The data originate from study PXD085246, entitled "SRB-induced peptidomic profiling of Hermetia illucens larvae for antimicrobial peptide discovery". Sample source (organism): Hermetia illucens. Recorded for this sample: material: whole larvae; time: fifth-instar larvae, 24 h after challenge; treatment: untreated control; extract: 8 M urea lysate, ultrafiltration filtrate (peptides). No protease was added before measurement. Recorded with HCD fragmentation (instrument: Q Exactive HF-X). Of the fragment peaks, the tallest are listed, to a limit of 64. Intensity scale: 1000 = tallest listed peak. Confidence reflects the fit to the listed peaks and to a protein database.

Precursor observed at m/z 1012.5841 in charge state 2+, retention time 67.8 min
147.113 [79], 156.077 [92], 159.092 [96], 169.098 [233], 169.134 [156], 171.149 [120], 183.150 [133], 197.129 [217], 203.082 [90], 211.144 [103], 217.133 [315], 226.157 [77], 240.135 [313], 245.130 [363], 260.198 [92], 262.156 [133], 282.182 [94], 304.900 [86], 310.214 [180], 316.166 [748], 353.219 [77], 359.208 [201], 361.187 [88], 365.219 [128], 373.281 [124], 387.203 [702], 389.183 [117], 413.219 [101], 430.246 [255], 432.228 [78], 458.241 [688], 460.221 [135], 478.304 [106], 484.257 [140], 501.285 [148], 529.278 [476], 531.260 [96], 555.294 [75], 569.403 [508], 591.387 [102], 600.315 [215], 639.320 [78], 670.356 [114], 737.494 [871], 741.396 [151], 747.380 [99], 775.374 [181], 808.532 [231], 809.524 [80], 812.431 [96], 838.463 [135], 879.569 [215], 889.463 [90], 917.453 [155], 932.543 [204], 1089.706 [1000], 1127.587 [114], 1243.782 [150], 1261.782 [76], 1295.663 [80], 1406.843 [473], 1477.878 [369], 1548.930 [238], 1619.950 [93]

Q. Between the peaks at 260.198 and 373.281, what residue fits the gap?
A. Peak-to-peak difference 113.083; matches leucine or isoleucine (L/I), residue mass 113.084.

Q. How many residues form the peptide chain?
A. 21 residues long.

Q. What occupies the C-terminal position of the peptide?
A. It is lysine (K).

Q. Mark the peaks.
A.
- 147.113: y1 +K
- 260.198: y2 +L
- 373.281: y3 +L
- 569.403: y5 +PV
- 737.494: y7 +PA
- 808.532: y8 +A
- 879.569: y9 +A
- 1089.706: y11 +PI
- 1261.782: y13 +TA
- 240.135: b3 +AAP
- 387.203: b4 +F
- 458.241: b5 +A
- 529.278: b6 +A
- 600.315: b7 +A
- 1243.782: y13-18
- 1406.843: y14-18
- 1477.878: y15-18
- 1548.930: y16-18
- 1619.950: y17-18
- 932.543: y19-18^2
- 917.453: b10-18
- 1127.587: b12-18
- 359.208: a4
- 430.246: a5
- 501.285: a6
- 169.098: int. AP
- 169.134: int. PV-28
- 183.150: int. PI-28
- 197.129: int. PV
- 211.144: int. PI
- 217.133: int. PF-28
- 245.130: int. PF
- 282.182: int. API
- 310.214: int. PVL
- 316.166: int. APF
- 353.219: int. APIA
- 361.187: int. FAAA
- 365.219: int. PAPV
- 478.304: int. PAPVL
- 591.387: int. PAPVLL

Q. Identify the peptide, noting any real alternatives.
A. AAPFAAAYTAPIAAPAPVLLK, 99%

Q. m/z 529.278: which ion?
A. m/z 529.278 corresponds to b6, i.e. the first 6 residues (AAPFAA), charge 1+.